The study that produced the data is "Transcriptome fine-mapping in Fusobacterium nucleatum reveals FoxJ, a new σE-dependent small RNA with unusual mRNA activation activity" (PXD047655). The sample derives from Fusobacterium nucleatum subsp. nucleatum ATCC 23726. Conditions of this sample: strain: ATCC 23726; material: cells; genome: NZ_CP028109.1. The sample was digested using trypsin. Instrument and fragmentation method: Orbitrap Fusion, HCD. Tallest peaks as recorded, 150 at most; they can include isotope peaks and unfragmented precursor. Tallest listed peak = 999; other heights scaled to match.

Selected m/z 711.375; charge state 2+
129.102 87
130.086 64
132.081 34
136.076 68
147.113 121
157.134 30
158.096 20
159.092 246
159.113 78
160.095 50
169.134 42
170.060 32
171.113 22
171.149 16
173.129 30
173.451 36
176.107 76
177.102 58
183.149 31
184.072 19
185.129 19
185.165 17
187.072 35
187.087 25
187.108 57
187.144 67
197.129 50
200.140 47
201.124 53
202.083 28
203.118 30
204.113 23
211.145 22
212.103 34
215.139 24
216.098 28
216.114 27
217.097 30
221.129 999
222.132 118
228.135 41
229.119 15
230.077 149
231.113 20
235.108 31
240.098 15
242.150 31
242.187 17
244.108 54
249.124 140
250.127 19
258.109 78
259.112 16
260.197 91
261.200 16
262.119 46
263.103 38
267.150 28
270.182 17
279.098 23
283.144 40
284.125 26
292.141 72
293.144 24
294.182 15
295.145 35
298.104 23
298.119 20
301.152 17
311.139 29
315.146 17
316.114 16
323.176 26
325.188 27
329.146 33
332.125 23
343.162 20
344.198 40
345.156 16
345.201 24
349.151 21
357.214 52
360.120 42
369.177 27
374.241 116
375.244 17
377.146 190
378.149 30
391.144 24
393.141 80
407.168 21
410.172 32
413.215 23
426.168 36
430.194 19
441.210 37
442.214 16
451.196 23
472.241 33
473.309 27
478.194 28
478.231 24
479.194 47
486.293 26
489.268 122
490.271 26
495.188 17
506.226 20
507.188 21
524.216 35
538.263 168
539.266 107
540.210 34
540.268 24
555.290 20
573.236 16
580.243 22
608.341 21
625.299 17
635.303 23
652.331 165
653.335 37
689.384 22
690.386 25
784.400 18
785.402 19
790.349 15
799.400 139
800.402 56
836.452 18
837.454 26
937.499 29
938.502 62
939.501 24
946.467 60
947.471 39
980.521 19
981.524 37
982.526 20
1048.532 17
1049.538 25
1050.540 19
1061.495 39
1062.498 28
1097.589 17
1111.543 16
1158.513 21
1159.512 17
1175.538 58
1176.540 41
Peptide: IGWQTFTDNVIK (85%)
PTMs: none | Elemental formula: C66H100N16O19 | Explained intensity: 12% | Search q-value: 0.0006 | Source protein: Uracil-DNA glycosylase (ung, Q8R634) | Residues: 138-149 | Taxon: Fusobacterium nucleatum | Observed mass: 1420.735 Da | Stretches of unproven order: I1-G2, W3-Q4, T7-D8, N9-V10
Fragment annotation:
159.092  immonium W
147.113  y(1)
260.197  y(2)
129.102  y(1)-H2O
130.086  y(1)-NH3
160.095  immonium W 13C
937.499  y(8)
473.309  y(4)
171.113  b(2)
689.384  y(6)
836.452  y(7)
242.187  y(2)-H2O
1048.532  y(9)-NH3
261.200  y(2) 13C
Probable second peptide in the scan: TFNDFFYDNLK [z=2] - b(2) 249.124, y(3) 374.241, b(4) 478.194, y(4) 489.268, y(5) 652.331, y(6) 799.400, y(7) 946.467, y(8) 1061.495, y(9) 1175.538